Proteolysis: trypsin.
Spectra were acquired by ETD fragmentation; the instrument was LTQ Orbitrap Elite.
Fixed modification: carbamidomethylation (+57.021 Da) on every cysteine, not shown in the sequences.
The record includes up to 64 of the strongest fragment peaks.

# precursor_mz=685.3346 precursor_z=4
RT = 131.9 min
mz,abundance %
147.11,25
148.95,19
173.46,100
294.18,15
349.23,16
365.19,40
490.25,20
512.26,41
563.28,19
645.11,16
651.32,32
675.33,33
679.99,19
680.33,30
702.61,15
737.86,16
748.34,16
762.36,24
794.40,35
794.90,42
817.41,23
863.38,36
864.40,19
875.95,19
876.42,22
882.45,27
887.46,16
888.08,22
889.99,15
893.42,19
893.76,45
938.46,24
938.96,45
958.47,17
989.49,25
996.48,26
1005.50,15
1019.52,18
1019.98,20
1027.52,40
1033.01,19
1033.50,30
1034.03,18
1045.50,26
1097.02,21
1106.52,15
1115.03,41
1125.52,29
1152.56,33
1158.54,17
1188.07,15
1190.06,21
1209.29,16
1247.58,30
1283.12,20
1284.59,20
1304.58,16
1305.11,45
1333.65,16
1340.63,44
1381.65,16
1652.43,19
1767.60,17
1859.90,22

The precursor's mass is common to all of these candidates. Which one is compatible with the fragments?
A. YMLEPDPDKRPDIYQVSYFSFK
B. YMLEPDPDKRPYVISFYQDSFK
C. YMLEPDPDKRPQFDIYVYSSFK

Selected: A, YMLEPDPDKRPDIYQVSYFSFK. Per candidate, the matched c and z ions number 16 for A, 8 for B and 8 for C.

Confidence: 99%
Labelled peaks:
| m/z | ion |
|---|---|
| 147.11 | y1 |
| 294.18 | y2 |
| 1005.50 | y8 |
| 365.19 | z3 |
| 512.26 | z4 |
| 675.33 | z5 |
| 762.36 | z6 |
| 989.49 | z8 |
| 1152.56 | z9 |
| 817.41 | z13^2 |
| 938.96 | z15^2 |
| 651.32 | c5 |
| 1106.52 | c9 |
| 680.33 | c11^2 |
| 737.86 | c12^2 |
| 794.40 | c13^2 |
| 1033.01 | c17^2 |
| 1188.07 | c19^2 |
| 1305.11 | c21^2 |
| 794.90 | c13^2 M+1 |
| 1033.50 | c17^2 M+1 |